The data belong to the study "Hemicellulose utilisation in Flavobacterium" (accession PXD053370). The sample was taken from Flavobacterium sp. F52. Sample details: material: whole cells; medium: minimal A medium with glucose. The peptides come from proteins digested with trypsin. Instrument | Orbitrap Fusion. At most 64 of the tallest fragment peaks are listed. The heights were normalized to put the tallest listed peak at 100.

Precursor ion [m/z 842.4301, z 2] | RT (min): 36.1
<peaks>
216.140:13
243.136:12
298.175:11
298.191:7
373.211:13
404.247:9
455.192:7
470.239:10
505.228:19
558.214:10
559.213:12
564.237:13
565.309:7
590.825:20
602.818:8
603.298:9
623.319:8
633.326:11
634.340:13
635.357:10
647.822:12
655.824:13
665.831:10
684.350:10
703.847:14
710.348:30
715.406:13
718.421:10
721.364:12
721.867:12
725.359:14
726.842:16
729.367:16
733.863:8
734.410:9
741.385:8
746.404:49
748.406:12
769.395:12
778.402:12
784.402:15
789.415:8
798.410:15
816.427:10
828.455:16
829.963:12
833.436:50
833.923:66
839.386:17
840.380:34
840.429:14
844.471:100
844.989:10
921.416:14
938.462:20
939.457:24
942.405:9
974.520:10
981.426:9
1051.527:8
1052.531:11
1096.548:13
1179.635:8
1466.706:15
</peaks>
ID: ELFDKIVESYNQAK
Match confidence: 0.99
Mods: none
Chemical formula: C76H118N18O25
Theoretical neutral mass: 1682.8516 Da
Observed mass: 1682.846 Da
Peak annotations: 243.136 = b2, 505.228 = b4, 623.319 = y5, 633.326 = b5, 710.348 = y6, 721.364 = y12 2+, 721.867 = y12 2+ isotope, 725.359 = b12-NH3 2+, 729.367 = b6-NH3, 733.863 = b12 2+, 746.404 = b6, 769.395 = b13 2+, 828.455 = b7-NH3, 833.436 = precursor-H2O 2+, 833.923 = precursor-NH3 2+, 839.386 = y7, 921.416 = y8-NH3, 938.462 = y8, 974.520 = b8, 1051.527 = y9, 1179.635 = y10, 1466.706 = b12